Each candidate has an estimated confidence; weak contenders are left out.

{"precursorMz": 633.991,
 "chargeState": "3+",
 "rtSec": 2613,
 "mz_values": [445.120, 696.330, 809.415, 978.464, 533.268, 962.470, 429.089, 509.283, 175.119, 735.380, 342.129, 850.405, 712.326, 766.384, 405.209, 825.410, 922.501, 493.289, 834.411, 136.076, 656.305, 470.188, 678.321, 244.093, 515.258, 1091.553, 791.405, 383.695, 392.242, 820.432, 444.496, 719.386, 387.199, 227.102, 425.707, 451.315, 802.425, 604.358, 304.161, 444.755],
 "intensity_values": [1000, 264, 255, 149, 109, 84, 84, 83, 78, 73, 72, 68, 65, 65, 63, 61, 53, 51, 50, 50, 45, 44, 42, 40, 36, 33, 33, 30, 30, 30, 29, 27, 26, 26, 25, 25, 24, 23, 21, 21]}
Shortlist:
1. [+304.2054]-STP[+15.9949]EDQILYQTER (moderate)
Matched peaks:
m/z 136.08: immonium Y
m/z 175.12: y1
m/z 244.09: int. DQ
m/z 304.16: y2
m/z 387.20: y3-H2O
m/z 392.24: b1
m/z 405.21: y3
m/z 493.29: b2
m/z 515.26: y4-H2O
m/z 533.27: y4
m/z 678.32: y5-H2O
m/z 696.33: y5
m/z 735.38: b4
m/z 791.41: y6-H2O
m/z 809.42: y6
m/z 850.41: b5
m/z 922.50: y7
m/z 978.46: b6
m/z 1091.55: b7

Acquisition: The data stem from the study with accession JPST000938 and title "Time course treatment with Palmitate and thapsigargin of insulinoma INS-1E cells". The sample is from Rattus rattus. Experimental condition: material: INS-1E insulinoma cells; strain: INS-1E. Proteolytic enzyme: trypsin. Mass spectrometer LTQ Orbitrap Velos, fragmentation HCD.